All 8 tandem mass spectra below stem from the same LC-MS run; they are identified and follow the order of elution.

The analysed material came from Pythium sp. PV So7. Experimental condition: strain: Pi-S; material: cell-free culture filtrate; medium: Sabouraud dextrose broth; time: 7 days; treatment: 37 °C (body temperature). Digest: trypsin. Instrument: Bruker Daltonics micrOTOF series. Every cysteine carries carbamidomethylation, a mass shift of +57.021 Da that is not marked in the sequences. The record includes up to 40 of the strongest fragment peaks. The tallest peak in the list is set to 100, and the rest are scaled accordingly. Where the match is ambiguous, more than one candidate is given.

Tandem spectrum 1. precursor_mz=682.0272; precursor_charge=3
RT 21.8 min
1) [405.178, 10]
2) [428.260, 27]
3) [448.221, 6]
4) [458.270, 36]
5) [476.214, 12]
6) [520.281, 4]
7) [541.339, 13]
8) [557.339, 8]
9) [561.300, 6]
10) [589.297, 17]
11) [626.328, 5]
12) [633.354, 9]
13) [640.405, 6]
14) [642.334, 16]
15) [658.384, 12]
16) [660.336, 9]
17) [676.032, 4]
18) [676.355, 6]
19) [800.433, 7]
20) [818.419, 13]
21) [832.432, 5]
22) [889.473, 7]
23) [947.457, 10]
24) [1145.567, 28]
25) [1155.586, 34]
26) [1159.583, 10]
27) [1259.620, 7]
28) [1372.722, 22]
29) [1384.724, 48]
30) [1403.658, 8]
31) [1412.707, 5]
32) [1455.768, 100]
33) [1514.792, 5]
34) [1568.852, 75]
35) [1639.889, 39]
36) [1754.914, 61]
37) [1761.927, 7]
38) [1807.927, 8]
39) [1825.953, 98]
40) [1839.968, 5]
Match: AFADALATKPEECVIPVGR
How sure: 0.99
Competing matches: none found
Intensity explained: 75% | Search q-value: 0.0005
Interpreted peaks: 405.178 is b4, 428.260 is y4, 448.221 is a5, 476.214 is b5, 541.339 is y5, 561.300 is a6, 589.297 is b6, 640.405 is y6, 642.334 is y11^2, 660.336 is b7, 676.032 is prec-18^3, 676.355 is prec-17^3, 800.433 is y7, 889.473 is b9, 1155.586 is y10, 1384.724 is y12, 1455.768 is y13, 1568.852 is y14, 1639.889 is y15, 1754.914 is y16, 1807.927 is y17-18, 1825.953 is y17

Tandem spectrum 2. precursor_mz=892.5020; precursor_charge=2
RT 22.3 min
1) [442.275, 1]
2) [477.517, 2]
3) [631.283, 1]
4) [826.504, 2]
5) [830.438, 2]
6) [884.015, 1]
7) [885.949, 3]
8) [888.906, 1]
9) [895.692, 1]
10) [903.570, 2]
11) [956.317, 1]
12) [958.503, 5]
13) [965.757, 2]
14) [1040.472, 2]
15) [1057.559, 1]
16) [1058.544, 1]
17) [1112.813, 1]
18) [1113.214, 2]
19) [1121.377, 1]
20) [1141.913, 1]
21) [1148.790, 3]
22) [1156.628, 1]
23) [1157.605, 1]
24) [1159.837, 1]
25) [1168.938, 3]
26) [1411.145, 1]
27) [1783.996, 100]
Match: GKSILEVVQSATEAPVR
How sure: 0.90
Competing matches: none found
Intensity explained: 78% | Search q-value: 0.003
Interpreted peaks: 442.275 is y4, 826.504 is b8, 830.438 is y8, 958.503 is y9, 1057.559 is y10, 1156.628 is y11, 1783.996 is prec

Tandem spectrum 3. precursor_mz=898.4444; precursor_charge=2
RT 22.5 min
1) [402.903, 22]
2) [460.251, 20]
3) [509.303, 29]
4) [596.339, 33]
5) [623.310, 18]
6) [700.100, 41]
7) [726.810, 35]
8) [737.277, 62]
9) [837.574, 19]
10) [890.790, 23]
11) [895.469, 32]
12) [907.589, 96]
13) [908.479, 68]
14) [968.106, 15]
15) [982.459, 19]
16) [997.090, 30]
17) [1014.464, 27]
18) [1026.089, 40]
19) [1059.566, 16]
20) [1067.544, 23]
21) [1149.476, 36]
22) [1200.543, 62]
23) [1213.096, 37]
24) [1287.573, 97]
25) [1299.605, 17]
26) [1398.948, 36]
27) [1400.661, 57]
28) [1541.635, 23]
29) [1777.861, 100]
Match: GPIQLSWNYNYNAAGK
How sure: 0.90
Competing matches: none found
Intensity explained: 30% | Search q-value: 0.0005
Interpreted peaks: 460.251 is y5, 509.303 is b5, 596.339 is b6, 623.310 is y6, 1014.464 is y9, 1200.543 is y10, 1287.573 is y11, 1400.661 is y12

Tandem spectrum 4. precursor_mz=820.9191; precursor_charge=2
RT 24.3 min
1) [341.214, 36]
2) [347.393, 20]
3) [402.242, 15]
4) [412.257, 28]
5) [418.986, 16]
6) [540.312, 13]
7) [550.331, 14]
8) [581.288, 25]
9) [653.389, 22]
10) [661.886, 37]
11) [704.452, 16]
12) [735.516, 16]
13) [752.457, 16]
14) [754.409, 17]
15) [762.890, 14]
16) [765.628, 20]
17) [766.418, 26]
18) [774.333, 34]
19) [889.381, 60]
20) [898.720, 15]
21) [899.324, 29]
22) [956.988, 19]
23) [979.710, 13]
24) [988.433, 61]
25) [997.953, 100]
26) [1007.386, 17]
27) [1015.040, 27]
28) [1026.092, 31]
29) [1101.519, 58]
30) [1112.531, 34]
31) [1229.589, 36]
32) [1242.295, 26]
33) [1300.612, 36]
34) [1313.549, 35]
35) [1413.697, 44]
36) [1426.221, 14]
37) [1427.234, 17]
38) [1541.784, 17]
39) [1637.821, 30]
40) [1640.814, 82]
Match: VQLAQLVDGGDWDPK
How sure: 0.99
Competing matches: none found
Intensity explained: 46% | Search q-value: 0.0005
Interpreted peaks: 341.214 is b3, 412.257 is b4, 540.312 is b5, 653.389 is b6, 752.457 is b7, 774.333 is y7, 889.381 is y8, 988.433 is y9, 1101.519 is y10, 1229.589 is y11, 1300.612 is y12, 1413.697 is y13, 1541.784 is y14, 1640.814 is prec

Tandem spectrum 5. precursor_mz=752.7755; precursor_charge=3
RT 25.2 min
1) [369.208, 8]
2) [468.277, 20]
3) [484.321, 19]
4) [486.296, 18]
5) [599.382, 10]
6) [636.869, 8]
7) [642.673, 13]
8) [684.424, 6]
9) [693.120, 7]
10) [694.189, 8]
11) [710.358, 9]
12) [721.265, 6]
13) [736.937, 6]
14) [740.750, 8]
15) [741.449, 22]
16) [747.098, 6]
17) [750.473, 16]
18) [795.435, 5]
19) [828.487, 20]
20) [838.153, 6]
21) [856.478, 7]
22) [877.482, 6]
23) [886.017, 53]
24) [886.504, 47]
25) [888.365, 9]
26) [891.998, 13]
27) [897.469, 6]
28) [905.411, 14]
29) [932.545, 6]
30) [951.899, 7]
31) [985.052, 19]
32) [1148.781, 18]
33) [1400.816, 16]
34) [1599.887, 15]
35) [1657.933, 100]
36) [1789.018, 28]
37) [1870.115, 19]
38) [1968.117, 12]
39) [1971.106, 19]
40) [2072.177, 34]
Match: AITTVLGEAKPFSISGSLPLVR
How sure: 0.90
Competing matches: none found
Intensity explained: 58% | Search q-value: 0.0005
Interpreted peaks: 369.208 is b4-18, 468.277 is b5-18, 484.321 is y4, 486.296 is b5, 599.382 is b6, 636.869 is y12^2, 741.449 is y7, 747.098 is prec-17^3, 828.487 is y8, 856.478 is b9, 877.482 is y17-17^2, 886.017 is y17^2, 1400.816 is y13, 1657.933 is y16, 1870.115 is y18, 1971.106 is y19, 2072.177 is y20

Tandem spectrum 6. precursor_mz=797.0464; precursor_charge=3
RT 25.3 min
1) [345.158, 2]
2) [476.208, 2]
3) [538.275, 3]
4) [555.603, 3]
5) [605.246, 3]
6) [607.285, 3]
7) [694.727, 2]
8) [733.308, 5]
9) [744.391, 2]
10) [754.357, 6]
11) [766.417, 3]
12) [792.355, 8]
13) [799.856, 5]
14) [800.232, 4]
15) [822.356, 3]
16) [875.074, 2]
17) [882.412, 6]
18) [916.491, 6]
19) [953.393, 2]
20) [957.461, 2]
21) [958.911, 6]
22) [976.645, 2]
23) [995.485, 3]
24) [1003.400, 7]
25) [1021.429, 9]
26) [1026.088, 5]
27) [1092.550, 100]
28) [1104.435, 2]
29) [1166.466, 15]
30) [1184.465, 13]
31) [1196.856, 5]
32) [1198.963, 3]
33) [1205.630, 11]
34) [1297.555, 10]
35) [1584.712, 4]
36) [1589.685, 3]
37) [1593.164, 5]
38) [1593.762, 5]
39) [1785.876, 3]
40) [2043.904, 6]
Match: ACLMEGASNSYIPLQFMNSQK
How sure: 0.99
Competing matches: none found
Intensity explained: 67% | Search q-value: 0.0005
Interpreted peaks: 345.158 is b3, 476.208 is b4, 538.275 is y9-17^2, 605.246 is b5, 607.285 is y5, 733.308 is b7, 754.357 is y6, 882.412 is y7, 957.461 is y17^2, 995.485 is y8, 1003.400 is b10-18, 1092.550 is y9, 1166.466 is b11-18, 1184.465 is b11, 1205.630 is y10, 1297.555 is b12

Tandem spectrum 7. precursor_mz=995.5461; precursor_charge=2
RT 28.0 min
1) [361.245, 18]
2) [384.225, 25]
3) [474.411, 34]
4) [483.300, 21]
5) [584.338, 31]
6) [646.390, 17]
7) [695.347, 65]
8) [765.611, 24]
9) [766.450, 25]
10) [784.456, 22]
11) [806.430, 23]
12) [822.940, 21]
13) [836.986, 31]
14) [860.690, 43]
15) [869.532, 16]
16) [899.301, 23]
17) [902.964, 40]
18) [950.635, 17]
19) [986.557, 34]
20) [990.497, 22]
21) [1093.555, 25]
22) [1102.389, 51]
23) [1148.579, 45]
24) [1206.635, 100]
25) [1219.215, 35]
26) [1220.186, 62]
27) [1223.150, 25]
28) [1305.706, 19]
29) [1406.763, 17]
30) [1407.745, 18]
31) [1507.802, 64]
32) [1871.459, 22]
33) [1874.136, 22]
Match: LQAAVTTVLDNAFGEVLTK
How sure: 0.90
Competing matches: none found
Intensity explained: 33% | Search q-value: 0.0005
Interpreted peaks: 361.245 is y3, 384.225 is b4, 584.338 is b6, 766.450 is b8-18, 784.456 is b8, 1093.555 is y10, 1206.635 is y11, 1305.706 is y12, 1406.763 is y13, 1507.802 is y14

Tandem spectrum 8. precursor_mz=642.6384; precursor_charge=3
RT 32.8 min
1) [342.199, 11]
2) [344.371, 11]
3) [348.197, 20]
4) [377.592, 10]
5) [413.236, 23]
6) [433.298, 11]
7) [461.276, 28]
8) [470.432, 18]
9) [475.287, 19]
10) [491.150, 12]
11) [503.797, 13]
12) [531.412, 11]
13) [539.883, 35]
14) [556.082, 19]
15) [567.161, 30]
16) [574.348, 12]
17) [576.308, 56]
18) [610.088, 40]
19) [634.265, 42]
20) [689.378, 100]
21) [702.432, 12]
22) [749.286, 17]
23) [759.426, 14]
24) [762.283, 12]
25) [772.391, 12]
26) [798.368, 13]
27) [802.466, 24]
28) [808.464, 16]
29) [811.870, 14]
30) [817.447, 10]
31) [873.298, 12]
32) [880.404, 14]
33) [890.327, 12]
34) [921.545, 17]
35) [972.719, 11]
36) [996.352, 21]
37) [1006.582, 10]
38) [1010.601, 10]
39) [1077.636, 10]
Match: DLIAYLIQSCDPSNTSE
How sure: 0.99
Competing matches: none found
Intensity explained: 39% | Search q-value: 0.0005
Interpreted peaks: 342.199 is b3, 413.236 is b4, 491.150 is int. QSCD, 576.308 is b5, 634.265 is y6, 689.378 is b6, 749.286 is y7, 802.466 is b7, 996.352 is y9